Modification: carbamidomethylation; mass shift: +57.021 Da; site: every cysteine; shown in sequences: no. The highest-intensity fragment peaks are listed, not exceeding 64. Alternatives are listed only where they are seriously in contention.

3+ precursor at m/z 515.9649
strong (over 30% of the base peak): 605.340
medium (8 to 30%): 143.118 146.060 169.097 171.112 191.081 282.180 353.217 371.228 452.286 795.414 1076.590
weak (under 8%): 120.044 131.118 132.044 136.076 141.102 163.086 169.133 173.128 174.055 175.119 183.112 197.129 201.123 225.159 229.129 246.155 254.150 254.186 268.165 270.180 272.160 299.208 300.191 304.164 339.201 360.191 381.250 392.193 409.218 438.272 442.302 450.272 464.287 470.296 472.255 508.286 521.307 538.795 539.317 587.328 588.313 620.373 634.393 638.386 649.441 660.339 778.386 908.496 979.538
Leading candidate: VAVTVPAIW[Trp->Kynurenin]PVYAR
Conf.: good
Alternatives: none in contention
Theoretical neutral mass: 1544.8715 Da
Precursor error: +0.9 ppm
Backbone bonds with an ion: 12 of 13
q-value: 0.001
From protein: Actin-like ATPase domain-containing protein (SMACR_05288, A0A8S8ZKZ6)
Location: 211-224
Measured neutral mass: 1544.873 Da
Residues whose order the peaks leave open: V1-A2
Peak assignments:
| m/z | ion |
|---|---|
| 136.076 | imm Y |
| 141.102 | internal-PA-CO |
| 143.118 | a2 |
| 169.097 | internal-PA |
| 169.133 | internal-VP-CO |
| 171.112 | b2 |
| 173.128 | internal-VT-CO |
| 175.119 | y1 |
| 183.112 | internal-VT-H2O |
| 197.129 | internal-VP |
| 201.123 | internal-VT |
| 229.129 | y2-NH3 |
| 246.155 | y2 |
| 254.150 | internal-AVT-H2O |
| 268.165 | internal-VPA |
| 270.180 | b3 |
| 272.160 | internal-AVT |
| 282.180 | internal-PAI |
| 300.191 | internal-VTV |
| 304.164 | internal-IW[Trp->Kynurenin] |
| 353.217 | b4-H2O |
| 360.191 | internal-PVY |
| 371.228 | b4 |
| 381.250 | internal-VPAI |
| 392.193 | y3-NH3 |
| 409.218 | y3 |
| 442.302 | a5 |
| 452.286 | b5-H2O |
| 470.296 | b5 |
| 472.255 | internal-PAIW[Trp->Kynurenin] |
| 508.286 | y4 |
| 538.795 | y9++ |
| 588.313 | y5-NH3 |
| 605.340 | y5 |
| 620.373 | b7-H2O |
| 638.386 | b7 |
| 778.386 | y6-NH3 |
| 795.414 | y6 |
| 908.496 | y7 |
| 979.538 | y8 |
| 1076.590 | y9 |

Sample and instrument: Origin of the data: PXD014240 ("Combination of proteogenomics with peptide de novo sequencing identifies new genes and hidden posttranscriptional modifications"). Sample from Sordaria macrospora. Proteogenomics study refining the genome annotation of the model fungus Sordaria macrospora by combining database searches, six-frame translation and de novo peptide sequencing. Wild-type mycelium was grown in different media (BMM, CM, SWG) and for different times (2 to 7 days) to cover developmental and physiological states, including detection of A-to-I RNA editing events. Protease: trypsin.